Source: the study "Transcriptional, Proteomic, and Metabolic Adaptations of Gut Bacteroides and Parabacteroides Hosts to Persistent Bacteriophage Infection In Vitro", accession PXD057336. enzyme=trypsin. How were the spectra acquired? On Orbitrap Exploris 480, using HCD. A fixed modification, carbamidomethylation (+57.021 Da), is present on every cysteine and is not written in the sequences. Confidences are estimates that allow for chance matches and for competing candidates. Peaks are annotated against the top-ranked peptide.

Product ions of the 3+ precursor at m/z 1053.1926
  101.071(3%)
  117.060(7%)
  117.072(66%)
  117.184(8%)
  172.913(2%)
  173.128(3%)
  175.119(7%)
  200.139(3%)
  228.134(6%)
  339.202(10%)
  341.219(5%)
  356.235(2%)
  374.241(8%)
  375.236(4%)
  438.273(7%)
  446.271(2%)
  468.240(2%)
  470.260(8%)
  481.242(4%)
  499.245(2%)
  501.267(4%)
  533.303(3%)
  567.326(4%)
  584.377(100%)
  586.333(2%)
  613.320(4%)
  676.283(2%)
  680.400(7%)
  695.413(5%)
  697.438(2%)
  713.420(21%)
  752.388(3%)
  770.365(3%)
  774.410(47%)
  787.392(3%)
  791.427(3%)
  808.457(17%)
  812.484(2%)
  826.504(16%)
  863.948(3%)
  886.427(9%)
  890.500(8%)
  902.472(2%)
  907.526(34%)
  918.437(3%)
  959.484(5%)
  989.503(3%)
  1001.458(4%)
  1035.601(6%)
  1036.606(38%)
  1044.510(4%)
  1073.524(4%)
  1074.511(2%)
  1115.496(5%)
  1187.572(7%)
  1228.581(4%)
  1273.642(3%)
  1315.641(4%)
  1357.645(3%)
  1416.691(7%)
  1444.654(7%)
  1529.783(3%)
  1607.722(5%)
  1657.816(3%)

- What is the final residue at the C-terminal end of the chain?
  R, arginine.

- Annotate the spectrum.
  y8 = 774.410, y12 = 1187.572, y1 = 175.119, y14 = 1416.691, y10 = 959.484, y11 = 1073.524, y3 = 375.236, y13 = 1315.641, b5 = 501.267, y5 = 533.303, b8 = 787.392, imm. Q = 101.071, a2 = 173.128, y16 = 1657.816, b13 = 1273.642, b9 = 918.437, b8-NH3 = 770.365, y15 = 1529.783, y9 = 902.472, y4 = 446.271

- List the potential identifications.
  TVSNVTNAMAGQVAGVQITQNNGQPGSSASIR [confident]

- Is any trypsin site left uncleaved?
  None were missed.

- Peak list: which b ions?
  b5, b8, b9 and b13.